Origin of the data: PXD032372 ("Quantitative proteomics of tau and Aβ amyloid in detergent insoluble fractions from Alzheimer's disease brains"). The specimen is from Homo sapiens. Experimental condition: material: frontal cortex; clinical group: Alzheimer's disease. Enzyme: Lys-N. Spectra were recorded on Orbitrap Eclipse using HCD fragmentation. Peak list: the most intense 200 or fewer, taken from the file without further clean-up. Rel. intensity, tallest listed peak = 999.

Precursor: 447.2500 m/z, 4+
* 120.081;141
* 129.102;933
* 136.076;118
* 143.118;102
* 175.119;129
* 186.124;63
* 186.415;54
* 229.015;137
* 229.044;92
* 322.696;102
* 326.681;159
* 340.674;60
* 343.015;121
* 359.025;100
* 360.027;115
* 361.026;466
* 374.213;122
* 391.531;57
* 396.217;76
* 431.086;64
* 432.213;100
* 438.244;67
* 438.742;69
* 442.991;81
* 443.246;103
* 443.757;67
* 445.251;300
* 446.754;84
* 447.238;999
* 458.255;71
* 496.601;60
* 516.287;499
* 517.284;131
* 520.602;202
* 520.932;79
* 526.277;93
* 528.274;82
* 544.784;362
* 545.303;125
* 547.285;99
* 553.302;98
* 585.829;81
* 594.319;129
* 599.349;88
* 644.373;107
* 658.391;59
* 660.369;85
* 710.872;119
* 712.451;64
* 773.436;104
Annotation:
  175.12 y1
  374.21 y3
  445.25 y4
  516.29 y5
  644.37 y6
  322.70 y6++
  773.44 y7
  443.76 y8++
  544.78 y10++
  594.32 y11++
  458.26 y13+++
  496.60 y14+++
  553.30 y16+++
  186.12 b2
  599.35 b6
  396.22 b4-H2O
  442.99 parent-NH3++++
  443.25 parent-NH3++++ iso1
Assignment: KGLN[Deamidated]GKVSDLEKAAAQR (very likely)
Modified residues: deamidation on N4
Chemical formula: C75H132N24O26
Calculated monoisotopic mass: 1784.9745 Da
Mass error: -2.0 ppm
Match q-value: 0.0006
Measured neutral mass: 1784.971 Da
Order taken from the database: G5-K6, S8-D9, A15-Q16